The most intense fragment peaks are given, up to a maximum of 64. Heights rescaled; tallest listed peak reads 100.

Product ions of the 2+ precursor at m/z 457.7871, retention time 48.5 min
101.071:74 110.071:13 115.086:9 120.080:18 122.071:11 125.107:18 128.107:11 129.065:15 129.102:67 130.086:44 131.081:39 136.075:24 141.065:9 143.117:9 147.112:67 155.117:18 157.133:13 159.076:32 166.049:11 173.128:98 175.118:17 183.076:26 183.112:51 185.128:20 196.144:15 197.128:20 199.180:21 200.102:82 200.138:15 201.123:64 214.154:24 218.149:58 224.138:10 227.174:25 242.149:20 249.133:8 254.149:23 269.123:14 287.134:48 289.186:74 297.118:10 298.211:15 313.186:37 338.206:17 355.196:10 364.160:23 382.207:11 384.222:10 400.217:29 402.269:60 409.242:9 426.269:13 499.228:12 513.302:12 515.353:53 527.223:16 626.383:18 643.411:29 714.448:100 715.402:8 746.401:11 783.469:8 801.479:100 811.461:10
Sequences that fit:
* LSAQILAAK (very strong)
Modified residues: none
Chemical formula: C41H75N11O12
Theoretical neutral mass: 913.5597 Da
Species: Brugia malayi
Peptide ends: one end was not made by the enzyme
Order not shown by the fragments: none
Labelled peaks: [(101.071, "immonium Q"), (129.102, "y1-H2O"), (130.086, "y1-NH3"), (131.081, "internal SA-CO"), (141.065, "internal SA-H2O"), (147.112, "y1"), (157.133, "internal LA-CO"), (159.076, "internal SA"), (173.128, "a2"), (183.112, "b2-H2O"), (185.128, "internal LA"), (199.180, "internal IL-CO"), (200.102, "internal AQ"), (200.138, "y2-H2O"), (201.123, "b2"), (214.154, "internal QI-CO"), (218.149, "y2"), (227.174, "internal IL"), (242.149, "internal QI"), (254.149, "b3-H2O"), (269.123, "internal SAQ-H2O"), (287.134, "internal SAQ"), (289.186, "y3"), (298.211, "internal ILA"), (313.186, "internal AQI"), (382.207, "b4-H2O"), (400.217, "b4"), (402.269, "y4"), (426.269, "internal AQIL"), (513.302, "b5"), (515.353, "y5"), (626.383, "b6"), (643.411, "y6"), (714.448, "y7"), (783.469, "y8-H2O"), (801.479, "y8")]

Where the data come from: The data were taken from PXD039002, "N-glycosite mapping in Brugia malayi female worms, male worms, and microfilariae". The sample derives from Brugia malayi. The protease used was trypsin. Fragmentation: HCD; instrument: Q Exactive.